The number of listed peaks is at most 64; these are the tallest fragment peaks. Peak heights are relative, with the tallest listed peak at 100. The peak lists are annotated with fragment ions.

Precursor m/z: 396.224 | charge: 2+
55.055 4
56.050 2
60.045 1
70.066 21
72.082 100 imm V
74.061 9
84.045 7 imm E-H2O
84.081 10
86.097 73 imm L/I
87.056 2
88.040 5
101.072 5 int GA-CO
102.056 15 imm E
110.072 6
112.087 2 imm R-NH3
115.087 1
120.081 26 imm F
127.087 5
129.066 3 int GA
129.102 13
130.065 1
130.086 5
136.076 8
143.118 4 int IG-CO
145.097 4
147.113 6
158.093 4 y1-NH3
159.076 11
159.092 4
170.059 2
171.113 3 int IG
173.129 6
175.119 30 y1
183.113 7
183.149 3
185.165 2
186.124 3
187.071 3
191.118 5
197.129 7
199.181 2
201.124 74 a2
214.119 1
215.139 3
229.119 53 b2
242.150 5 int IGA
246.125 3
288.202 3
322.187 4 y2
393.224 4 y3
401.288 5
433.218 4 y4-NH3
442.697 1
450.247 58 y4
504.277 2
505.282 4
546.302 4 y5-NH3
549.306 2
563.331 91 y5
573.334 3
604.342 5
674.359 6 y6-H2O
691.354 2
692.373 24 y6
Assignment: VEIGAFR
Confidence: 99%
Modifications: none; Molecular formula: C36H58N10O10; Monoisotopic mass: 790.4337 Da; Intensity explained: 76%; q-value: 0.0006

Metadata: The sample under study is from Sordaria macrospora. Sample details: material: mycelium; medium: Sordaria Westergaard's medium with 50 nM biotin and 40 mg/L arginine; time: 4 days growth; treatment: biotin boost 10 µM, 30 min; extract: biotin affinity purification (Strep-Tactin). The protease used was trypsin. The spectra were recorded on Q Exactive HF. Peaks come from MaxQuant's processed lists, in which most multiply charged fragments are given as 1+.